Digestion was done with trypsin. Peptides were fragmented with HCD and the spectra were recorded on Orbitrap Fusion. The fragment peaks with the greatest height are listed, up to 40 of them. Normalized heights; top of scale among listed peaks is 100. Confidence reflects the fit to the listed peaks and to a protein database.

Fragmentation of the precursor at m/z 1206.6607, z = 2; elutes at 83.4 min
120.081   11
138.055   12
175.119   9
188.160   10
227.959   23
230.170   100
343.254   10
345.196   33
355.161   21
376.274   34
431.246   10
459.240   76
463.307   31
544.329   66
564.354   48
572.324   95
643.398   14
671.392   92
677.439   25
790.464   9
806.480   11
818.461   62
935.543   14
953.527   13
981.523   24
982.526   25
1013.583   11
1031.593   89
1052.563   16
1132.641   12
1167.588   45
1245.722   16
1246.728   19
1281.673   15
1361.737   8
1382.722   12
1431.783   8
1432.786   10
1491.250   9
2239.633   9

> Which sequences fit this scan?
1. [TMT6plex]-DNIVFYADLTPGAEITSK[TMT6plex] 99%

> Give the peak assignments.
- immonium F, 120.08
- intact tag, 230.17
- b1, 345.20
- int. PGAE, 355.16
- y1, 376.27
- a2, 431.25
- b2, 459.24
- y2, 463.31
- a3, 544.33
- y3, 564.35
- b3, 572.32
- a4, 643.40
- b4, 671.39
- y4, 677.44
- a5, 790.46
- y5, 806.48
- b5, 818.46
- a6, 953.53
- b6, 981.52
- b6 isotope, 982.53
- y8-H2O, 1013.58
- y8, 1031.59
- b7, 1052.56
- y9, 1132.64
- b8, 1167.59
- y10, 1245.72
- y10 isotope, 1246.73
- y12, 1431.78
- y12 isotope, 1432.79